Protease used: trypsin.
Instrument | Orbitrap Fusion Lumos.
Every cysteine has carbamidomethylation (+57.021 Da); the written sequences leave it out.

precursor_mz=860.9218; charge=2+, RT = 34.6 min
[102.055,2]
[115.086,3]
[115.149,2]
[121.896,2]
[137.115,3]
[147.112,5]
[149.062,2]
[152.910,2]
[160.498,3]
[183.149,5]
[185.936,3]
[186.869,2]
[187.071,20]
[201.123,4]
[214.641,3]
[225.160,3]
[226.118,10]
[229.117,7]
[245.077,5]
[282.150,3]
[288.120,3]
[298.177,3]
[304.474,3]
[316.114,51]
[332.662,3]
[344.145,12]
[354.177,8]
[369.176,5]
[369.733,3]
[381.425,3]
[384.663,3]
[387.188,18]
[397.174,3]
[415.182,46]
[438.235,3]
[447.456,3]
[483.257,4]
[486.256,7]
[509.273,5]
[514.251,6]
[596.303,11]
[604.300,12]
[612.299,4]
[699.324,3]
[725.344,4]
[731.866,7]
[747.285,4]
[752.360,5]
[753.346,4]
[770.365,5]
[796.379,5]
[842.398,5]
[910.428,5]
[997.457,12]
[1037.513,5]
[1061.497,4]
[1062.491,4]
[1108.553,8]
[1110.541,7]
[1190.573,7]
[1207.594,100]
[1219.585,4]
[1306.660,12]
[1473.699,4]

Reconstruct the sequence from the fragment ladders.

Precursor m/z 860.9218 at 2+ works out to 1719.829 Da neutral mass.

The y series is read from the C-terminus and starts from water plus a proton (19.018):
y1 147.112: +128.094 = K
y3 438.235: +291.123 = a gap that could be Q + Y
y4 509.273: +71.038 = A
y5 596.303: +87.030 = S
y6 725.344: +129.041 = E
y7 796.379: +71.035 = A
y8 910.428: +114.049 = N
y9 997.457: +87.029 = S
y10 1110.541: +113.084 = L/I
y11 1207.594: +97.053 = P
y12 1306.660: +99.066 = V
From the last y ion to the whole peptide (MH+): 414.18 = an unresolved gap

b series, read from the N-terminus, beginning at a proton (1.007):
b ion 187.071: +186.064 = a gap that could be W, or A + D, or E + G
b ion 316.114: +129.043 = E
b ion 415.182: +99.068 = V
b ion 514.251: +99.069 = V

These singly charged ions give only part of the sequence: {186.064}EVVPLSNAESA{291.123}K. Read L as L or I.

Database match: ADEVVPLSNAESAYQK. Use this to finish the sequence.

AD accounts for the 186.064 gap (calc. 186.064).
YQ accounts for the 291.123 gap (calc. 291.122).
The whole peptide comes to 1719.832 Da, against 1719.829 measured.

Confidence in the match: 0.99
Labelled peaks: {"y11": 1207.594, "b3": 316.114, "b4": 415.182, "b2": 187.071, "a4": 387.188, "y11(2+)": 604.300, "y12": 1306.660, "int. DEV": 344.145, "y9": 997.457, "y5": 596.303, "a5": 486.256, "int. EV": 229.117, "y11-17": 1190.573, "y10": 1110.541, "b5": 514.251, "int. DE": 245.077, "y8": 910.428, "y1": 147.112, "y7": 796.379, "y4": 509.273, "y6": 725.344, "int. PLSNA": 483.257, "int. LS": 201.123, "int. PLSNAE": 612.299, "int. PLS": 298.177, "y3": 438.235, "b4-18": 397.174, "a3": 288.120, "imm E": 102.055}